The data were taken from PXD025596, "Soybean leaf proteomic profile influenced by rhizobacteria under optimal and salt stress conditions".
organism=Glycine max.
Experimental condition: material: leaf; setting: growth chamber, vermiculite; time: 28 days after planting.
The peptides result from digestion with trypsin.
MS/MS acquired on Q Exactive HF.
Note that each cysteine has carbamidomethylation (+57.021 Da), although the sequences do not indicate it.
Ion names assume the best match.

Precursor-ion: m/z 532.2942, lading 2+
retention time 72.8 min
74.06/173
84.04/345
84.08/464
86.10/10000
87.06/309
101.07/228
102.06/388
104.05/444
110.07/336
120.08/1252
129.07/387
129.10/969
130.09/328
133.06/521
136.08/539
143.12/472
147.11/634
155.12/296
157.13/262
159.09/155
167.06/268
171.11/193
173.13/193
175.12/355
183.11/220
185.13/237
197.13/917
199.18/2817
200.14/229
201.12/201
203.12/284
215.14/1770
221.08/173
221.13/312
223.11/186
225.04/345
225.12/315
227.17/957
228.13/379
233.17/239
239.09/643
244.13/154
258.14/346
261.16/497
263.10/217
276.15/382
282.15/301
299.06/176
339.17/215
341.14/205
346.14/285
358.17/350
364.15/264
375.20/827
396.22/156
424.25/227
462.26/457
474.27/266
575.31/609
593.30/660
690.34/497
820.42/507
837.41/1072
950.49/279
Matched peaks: 147.11 y1 | 261.16 y2 | 375.20 y3 | 474.27 y4 | 575.31 y5 | 690.34 y6 | 837.41 y7 | 950.49 y8 | 227.17 b2 | 129.10 y1-H2O | 130.09 y1-NH3 | 244.13 y2-NH3 | 358.17 y3-NH3 | 199.18 a2 | 173.13 int(TV-CO) | 183.11 int(TV-H2O) | 201.12 int(TV) | 263.10 int(FD) | 346.14 int(FDT-H2O) | 364.15 int(FDT) | 74.06 immonium T | 84.08 immonium K-NH3 | 86.10 immonium L/I | 87.06 immonium N | 120.08 immonium F
Candidates:
* ILFDTVNNK [99%]
Matched intensity: 62%; From protein: Peptidase A1 domain-containing protein (LOC100788630, A0A0R0K666); Protein positions: 423-431; Precursor neutral mass: 1062.574 Da